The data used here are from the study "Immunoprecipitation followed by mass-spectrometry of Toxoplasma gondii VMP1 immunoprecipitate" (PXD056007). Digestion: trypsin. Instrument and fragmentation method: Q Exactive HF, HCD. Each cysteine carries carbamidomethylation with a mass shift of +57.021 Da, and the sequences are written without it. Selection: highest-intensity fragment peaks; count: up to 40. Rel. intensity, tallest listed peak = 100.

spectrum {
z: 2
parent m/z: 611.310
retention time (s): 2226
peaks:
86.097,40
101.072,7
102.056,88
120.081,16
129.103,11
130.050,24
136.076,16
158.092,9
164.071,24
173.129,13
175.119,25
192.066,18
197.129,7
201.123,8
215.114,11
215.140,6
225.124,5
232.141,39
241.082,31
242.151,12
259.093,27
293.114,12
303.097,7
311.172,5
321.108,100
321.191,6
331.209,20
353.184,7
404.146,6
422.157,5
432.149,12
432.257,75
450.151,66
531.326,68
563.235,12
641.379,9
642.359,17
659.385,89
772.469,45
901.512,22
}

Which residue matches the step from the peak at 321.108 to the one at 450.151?
A residue mass of 129.043, that of glutamate (E), matches the observed gap of 129.043.

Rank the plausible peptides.
[Formyl]-YEELQVTVGR
P(correct): 90%

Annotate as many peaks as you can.
Imm-L/I = 86.097, Imm-Q = 101.072, Imm-E = 102.056, Imm-Y = 136.076, y1-NH3 = 158.092, a1 = 164.071, int. VT-CO = 173.129, y1 = 175.119, b1 = 192.066, int. VT = 201.123, y2-NH3 = 215.114, y2 = 232.141, int. EE-H2O = 241.082, int. LQ = 242.151, int. EE = 259.093, a2 = 293.114, b2-H2O = 303.097, b2 = 321.108, y6-H2O²⁺ = 321.191, y3 = 331.209, a3 = 422.157, y4 = 432.257, b3 = 450.151, y5 = 531.326, b4 = 563.235, y6-H2O = 641.379, y6-NH3 = 642.359, y6 = 659.385, y7 = 772.469, y8 = 901.512